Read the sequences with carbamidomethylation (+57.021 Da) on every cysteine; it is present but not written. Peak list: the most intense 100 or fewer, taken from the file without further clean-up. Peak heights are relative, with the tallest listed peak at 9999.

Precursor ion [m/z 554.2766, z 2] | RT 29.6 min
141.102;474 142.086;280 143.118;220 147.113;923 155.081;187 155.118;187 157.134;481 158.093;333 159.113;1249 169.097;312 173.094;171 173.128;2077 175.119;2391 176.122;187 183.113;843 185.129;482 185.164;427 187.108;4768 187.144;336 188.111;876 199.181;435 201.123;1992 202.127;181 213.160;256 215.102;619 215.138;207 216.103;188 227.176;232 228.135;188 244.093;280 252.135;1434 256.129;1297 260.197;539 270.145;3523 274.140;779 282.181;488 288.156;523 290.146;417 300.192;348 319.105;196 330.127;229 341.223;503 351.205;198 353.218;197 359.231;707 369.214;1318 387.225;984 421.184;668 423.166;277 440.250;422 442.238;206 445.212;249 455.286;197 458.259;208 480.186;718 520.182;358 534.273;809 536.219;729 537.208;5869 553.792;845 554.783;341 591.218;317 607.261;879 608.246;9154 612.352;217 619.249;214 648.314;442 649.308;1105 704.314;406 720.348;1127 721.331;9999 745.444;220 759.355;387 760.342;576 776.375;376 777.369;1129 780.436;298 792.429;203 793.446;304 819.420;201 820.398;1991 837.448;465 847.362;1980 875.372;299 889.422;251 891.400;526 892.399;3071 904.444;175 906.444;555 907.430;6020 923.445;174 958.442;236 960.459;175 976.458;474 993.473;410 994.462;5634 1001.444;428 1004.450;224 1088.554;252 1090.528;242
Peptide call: no reliable match
Neutral mass: 1106.539 Da

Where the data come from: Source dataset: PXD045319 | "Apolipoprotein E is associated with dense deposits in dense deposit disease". Organism: Homo sapiens. Sample details: material: laser-microdissected glomeruli (FFPE kidney biopsy); clinical group: dense deposit disease. Proteolysis: trypsin.